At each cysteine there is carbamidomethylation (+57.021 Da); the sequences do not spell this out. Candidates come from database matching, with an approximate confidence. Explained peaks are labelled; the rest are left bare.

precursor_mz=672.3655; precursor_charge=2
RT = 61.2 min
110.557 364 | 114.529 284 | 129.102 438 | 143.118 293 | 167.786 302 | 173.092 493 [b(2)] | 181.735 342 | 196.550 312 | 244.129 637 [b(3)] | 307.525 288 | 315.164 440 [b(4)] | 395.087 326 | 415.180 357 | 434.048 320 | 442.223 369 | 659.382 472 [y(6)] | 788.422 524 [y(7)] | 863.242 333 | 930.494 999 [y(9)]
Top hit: TAAAVAAESGILNR
ID confidence: probable
Mods: none
Formula: C56H98N18O20
Calculated monoisotopic mass: 1342.7205 Da
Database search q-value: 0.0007
Species: Sparus aurata
Neutral mass: 1342.716 Da
Stretches of unproven order: T1-A2, S9-R14

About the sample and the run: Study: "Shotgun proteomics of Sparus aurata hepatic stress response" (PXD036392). Species of origin: Sparus aurata. Proteins were proteolysed with trypsin. Instrument for these spectra: Q Exactive.